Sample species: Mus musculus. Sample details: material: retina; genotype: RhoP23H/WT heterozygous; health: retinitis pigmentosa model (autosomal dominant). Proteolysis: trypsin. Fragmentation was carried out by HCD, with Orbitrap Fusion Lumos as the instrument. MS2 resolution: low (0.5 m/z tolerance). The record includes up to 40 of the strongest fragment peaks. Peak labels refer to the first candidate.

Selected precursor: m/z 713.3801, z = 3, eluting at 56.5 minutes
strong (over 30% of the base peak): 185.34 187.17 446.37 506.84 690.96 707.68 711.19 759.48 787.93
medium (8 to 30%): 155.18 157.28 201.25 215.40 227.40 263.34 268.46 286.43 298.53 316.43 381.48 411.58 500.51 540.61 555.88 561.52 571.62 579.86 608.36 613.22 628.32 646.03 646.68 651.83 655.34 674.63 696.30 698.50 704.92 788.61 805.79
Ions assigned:
446.37,y4
561.52,y5
674.63,y6
555.88,y10 2+
690.96,y13 2+
185.34,b2
286.43,b3
381.48,b4-H2O
500.51,a5
157.28,a2 or y1-H2O
707.68,precursor-H2O 3+
Likeliest peptide: LATLETEAAQHQ[Deamidated]AVIDGLTR, 0.50; else LATLETEAAQHQAVIDGLTR isolated at M+1, 0.30; else LATLETEAAQ[Deamidated]HQAVIDGLTR, 0.05; else something unlisted, 0.15
From protein: Protein phosphatase 1 regulatory subunit 21 (Ppp1r21, Q3TDD9)
Protein positions: 144-163
Precursor neutral mass: 2137.118 Da